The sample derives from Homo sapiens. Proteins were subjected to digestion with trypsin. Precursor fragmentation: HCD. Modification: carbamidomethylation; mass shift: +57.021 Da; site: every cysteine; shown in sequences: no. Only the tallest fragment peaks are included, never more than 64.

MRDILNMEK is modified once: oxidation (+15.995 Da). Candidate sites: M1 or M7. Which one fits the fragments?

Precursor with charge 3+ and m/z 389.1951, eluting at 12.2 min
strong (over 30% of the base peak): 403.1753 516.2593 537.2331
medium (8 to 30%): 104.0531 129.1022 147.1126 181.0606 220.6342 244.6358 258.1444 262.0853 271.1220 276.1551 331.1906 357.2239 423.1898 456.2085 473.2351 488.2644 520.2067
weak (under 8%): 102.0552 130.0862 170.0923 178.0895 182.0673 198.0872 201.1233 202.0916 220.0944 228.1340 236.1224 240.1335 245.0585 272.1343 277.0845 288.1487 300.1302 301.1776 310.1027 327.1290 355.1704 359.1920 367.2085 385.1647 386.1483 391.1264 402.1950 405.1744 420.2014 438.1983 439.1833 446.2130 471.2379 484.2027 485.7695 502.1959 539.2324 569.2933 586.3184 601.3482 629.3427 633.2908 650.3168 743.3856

The evidence from b(3)+ at 403.1753, b(4)+ at 516.2593 and y(4)+ at 537.2331 fits M7 and not M1. The modified residue is M7: MRDILNM(+15.99)EK.

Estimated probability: 99%
Fragment annotation: 403.18 b(3)+; 516.26 b(4)+; 537.23 y(4)+; 488.26 a(4)+; 473.24 y(4)-CH4SO+; 520.21 y(4)-NH3+; 423.19 y(3)+; 258.14 y(2)-H2O+; 271.12 b(2)-NH3+; 104.05 imm(M); 276.16 y(2)+; 129.10 y(1)-H2O+; 262.09 internal NM(+15.99); 147.11 y(1)+; 359.19 y(3)-CH4SO+; 288.15 b(2)+; 650.32 y(5)+; 202.09 b(3)++; 586.32 y(5)-CH4SO+; 130.09 y(1)-NH3+; 629.34 b(5)+; 386.15 b(3)-NH3+; 601.35 a(5)+; 391.13 internal NM(+15.99)E; 633.29 y(5)-NH3+; 272.13 internal RD; 277.08 internal M(+15.99)E; 743.39 b(6)+; 102.06 imm(E); 228.13 internal LN; 385.16 b(3)-H2O+